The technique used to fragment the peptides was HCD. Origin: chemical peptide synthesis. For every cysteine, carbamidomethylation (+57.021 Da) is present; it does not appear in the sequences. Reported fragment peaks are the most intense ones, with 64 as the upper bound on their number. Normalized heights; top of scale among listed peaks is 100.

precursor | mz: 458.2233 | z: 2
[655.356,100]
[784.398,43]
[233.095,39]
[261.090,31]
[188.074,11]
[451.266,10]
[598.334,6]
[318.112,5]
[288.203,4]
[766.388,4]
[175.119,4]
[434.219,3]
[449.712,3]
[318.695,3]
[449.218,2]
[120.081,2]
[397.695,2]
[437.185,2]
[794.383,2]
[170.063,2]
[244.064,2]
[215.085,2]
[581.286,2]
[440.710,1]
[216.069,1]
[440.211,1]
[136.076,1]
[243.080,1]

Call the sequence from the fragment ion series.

At charge 2+, a precursor m/z of 458.2233 gives a neutral mass of 914.432 Da.

With water plus a proton (19.018) as the starting point, the y ladder from the C-terminus reads:
y1 175.119: +156.101 = R
y2 288.203: +113.084 = L/I
y3 451.266: +163.063 = Y
y4 598.334: +147.068 = F
y5 655.356: +57.022 = G
y6 784.398: +129.042 = E
Taking the last y ion from MH+ leaves 131.04 = M

b series | from N-terminus | start H+ (1.007):
b2 261.090: +260.083 = a gap consistent with E + M
b3 318.112: +57.022 = G

matched_peptide = MEGFYLR; calculated_mass = 914.432 Da. The masses do not tell L from I, so that choice is not read from the ladders.

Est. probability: 0.99
Assignments: 655.356 y5, 784.398 y6, 233.095 a2, 261.090 b2, 451.266 y3, 598.334 y4, 318.112 b3, 288.203 y2, 766.388 y6-H2O, 175.119 y1, 449.712 prec-NH3^2, 449.218 prec-H2O^2, 120.081 immonium F, 136.076 immonium Y, 243.080 b2-H2O